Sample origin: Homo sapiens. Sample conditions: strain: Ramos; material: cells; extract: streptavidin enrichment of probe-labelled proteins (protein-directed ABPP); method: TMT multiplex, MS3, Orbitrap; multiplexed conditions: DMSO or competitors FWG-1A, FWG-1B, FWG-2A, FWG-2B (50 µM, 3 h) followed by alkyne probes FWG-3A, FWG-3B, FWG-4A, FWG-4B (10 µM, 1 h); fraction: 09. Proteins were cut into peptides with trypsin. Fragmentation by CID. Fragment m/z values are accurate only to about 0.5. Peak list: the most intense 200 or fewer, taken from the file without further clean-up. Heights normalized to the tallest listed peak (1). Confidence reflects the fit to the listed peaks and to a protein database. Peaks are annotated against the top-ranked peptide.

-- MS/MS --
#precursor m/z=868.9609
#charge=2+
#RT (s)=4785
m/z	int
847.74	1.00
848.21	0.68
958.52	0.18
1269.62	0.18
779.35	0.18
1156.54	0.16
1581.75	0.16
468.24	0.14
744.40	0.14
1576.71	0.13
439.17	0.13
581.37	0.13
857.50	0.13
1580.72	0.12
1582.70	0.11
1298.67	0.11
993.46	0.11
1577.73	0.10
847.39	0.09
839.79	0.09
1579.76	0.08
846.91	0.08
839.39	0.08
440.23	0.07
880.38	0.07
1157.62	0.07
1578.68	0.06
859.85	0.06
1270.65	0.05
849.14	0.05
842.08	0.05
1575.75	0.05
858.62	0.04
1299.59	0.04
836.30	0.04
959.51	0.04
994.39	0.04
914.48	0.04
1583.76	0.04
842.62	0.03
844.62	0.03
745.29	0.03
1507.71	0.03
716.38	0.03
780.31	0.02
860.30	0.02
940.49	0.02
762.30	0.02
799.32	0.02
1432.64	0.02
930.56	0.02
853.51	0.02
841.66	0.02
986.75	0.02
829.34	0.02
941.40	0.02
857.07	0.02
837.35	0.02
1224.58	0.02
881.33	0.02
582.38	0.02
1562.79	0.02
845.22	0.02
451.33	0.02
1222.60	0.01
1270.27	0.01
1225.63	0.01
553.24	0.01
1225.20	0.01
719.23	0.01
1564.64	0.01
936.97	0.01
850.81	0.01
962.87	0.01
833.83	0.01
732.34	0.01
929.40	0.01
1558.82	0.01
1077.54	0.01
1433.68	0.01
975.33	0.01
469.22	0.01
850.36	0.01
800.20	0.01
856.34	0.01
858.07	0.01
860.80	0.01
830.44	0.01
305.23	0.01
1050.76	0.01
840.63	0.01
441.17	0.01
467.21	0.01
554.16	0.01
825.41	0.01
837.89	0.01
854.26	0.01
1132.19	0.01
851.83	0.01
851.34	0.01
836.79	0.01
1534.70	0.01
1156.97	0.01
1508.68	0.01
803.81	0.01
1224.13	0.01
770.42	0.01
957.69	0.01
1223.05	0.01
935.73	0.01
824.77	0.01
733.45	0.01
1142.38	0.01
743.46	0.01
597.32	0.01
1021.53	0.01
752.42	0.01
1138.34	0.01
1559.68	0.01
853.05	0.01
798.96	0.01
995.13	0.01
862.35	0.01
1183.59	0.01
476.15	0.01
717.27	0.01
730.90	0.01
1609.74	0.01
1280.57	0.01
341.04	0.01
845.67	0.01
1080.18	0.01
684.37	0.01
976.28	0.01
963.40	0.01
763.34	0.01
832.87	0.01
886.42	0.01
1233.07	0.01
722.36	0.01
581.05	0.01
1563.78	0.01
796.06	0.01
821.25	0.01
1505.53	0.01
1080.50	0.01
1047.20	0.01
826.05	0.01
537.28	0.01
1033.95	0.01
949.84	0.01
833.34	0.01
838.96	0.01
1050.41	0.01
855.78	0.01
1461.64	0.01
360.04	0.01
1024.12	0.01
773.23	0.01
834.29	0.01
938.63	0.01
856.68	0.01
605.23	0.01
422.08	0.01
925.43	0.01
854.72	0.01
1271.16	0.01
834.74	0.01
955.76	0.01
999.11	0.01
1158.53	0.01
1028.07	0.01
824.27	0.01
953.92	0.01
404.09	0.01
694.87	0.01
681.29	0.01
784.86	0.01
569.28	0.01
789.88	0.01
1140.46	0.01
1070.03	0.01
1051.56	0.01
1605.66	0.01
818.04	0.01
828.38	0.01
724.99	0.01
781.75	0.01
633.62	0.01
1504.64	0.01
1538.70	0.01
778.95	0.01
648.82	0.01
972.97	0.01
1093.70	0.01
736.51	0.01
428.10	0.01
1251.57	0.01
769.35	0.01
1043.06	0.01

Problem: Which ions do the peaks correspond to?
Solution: 958.52: b5 | 1269.62: y10 | 779.35: y6 | 1156.54: y9 | 468.24: b1 | 744.40: b3 | 439.17: y3 | 581.37: b2 | 857.50: b4 | 1298.67: b8 | 993.46: y8 | 839.39: b4-H2O | 880.38: y7 | 859.85: p-H2O++ | 1299.59: b8 M+1 | 959.51: b5 M+1 | 994.39: y8 M+1 | 745.29: b3 M+1 | 716.38: a3 | 780.31: y6 M+1 | 940.49: b5-H2O | 762.30: y6-NH3 | 930.56: a5 | 881.33: y7 M+1 | 582.38: b2 M+1 | 469.22: b1 M+1 | 763.34: y6-NH3 M+1

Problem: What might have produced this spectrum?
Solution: [TMTpro]-YLYLTPQDYTR
How sure: very strong, 99%

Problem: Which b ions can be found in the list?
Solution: b1, b2, b3, b4, b5 and b8.

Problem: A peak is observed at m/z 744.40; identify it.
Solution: The ion b3 accounts for m/z 744.40: the first 3 residues (YLY), charge 1+.

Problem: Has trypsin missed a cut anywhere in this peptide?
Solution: The peptide contains none.

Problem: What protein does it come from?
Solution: Acetyl-CoA carboxylase 2 (ACACB, O00763), residues 1861 to 1871.